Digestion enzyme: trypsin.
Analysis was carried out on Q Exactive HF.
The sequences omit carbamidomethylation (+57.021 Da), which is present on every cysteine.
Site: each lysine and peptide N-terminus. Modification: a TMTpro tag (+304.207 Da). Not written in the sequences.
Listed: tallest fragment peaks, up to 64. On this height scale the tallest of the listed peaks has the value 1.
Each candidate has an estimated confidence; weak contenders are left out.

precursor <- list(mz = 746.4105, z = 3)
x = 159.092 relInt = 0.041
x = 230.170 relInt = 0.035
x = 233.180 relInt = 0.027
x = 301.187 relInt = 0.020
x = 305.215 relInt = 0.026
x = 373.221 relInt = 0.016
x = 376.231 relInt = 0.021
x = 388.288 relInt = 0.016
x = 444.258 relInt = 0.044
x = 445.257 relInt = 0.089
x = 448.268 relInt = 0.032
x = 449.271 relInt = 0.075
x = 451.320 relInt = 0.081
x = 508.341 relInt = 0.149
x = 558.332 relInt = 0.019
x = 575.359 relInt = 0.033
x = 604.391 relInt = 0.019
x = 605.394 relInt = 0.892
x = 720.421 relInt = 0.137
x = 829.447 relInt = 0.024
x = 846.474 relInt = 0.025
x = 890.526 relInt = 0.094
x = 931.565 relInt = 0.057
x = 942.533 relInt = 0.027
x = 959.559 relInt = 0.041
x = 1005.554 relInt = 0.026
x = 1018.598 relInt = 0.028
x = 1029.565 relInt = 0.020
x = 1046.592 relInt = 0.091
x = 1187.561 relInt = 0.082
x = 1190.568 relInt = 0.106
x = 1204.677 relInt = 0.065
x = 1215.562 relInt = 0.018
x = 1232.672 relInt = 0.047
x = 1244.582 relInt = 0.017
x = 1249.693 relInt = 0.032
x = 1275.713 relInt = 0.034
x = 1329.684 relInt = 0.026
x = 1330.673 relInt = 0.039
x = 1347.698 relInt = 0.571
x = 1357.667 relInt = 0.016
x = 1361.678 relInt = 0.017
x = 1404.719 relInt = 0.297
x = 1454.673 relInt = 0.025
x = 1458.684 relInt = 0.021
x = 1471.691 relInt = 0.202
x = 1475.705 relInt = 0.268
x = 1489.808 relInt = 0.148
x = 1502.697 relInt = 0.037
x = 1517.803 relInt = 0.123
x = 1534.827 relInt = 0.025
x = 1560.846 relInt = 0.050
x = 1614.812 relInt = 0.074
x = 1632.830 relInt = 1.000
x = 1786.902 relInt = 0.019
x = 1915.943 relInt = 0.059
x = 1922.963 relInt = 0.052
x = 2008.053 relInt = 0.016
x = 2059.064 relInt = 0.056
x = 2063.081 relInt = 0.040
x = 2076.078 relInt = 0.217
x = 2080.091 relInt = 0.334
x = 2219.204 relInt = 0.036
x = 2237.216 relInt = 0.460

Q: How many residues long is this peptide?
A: Length: 15 residues.

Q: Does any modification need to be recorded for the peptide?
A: No modification to report.

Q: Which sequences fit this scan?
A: NRPSSISWDGLDPGK (high)

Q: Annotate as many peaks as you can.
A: 451.320 = y1, 508.341 = y2, 605.394 = y3, 720.421 = y4, 890.526 = y6, 1005.554 = y7, 575.359 = b2, 846.474 = b5, 959.559 = b6, 1046.592 = b7, 1232.672 = b8, 1347.698 = b9, 1404.719 = b10, 1517.803 = b11, 1632.830 = b12, 1786.902 = b14, 558.332 = b2-NH3, 829.447 = b5-NH3, 942.533 = b6-NH3, 1029.565 = b7-NH3, 1329.684 = b9-H2O, 1330.673 = b9-NH3, 1614.812 = b12-H2O, 931.565 = a6, 1018.598 = a7, 1204.677 = a8, 1489.808 = a11, 2237.216 = precursor, 159.092 = imm. W, 305.215 = tag ion

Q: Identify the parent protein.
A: Phosphatidylethanolamine-binding protein 1 (Pebp1, P31044), residues 48 to 62.

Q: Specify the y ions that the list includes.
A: y1, y2, y3, y4, y6 and y7.

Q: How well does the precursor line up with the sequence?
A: Computed m/z 746.4105, giving 0.0 ppm error.